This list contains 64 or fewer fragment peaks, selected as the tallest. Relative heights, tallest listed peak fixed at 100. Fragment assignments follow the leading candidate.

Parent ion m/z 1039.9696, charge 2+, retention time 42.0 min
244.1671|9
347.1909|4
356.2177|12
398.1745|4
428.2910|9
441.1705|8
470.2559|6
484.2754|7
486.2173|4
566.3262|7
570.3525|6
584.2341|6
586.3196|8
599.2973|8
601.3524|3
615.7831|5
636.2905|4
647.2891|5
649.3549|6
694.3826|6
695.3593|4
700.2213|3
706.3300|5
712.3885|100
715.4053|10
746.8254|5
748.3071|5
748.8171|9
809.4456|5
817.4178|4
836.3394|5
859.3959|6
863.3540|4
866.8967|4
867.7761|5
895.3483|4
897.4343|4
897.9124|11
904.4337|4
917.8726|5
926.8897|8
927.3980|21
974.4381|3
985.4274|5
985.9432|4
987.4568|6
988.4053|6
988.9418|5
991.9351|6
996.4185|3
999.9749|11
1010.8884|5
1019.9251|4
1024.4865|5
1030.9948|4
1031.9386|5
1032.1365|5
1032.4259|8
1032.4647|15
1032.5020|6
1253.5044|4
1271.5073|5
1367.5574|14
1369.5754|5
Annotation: 356.2177 [b3], 486.2173 [int. ELDQ], 694.3826 [b6-H2O], 695.3593 [b6-NH3], 712.3885 [b6], 748.3071 [y13(2+)], 809.4456 [b7], 926.8897 [y16(2+)], 1367.5574 [y12]
Possible sequences:
1) LLELDQPPQDDEDPDSPK[Formyl], probability 25%
2) LLELDQPPQDDEDPDS[Formyl]PK, probability 10%
3) other, probability 65%
Precursor neutral mass: 2077.925 Da

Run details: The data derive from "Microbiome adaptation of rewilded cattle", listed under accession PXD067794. Taxon: Bos taurus. Sample conditions: material: feces; setting: rewilded free-ranging herd, forest and coastal foraging; extract: microbial cell protein, in-gel tryptic digest. Peptides were produced with trypsin as the protease. For these measurements the instrument was timsTOF Pro.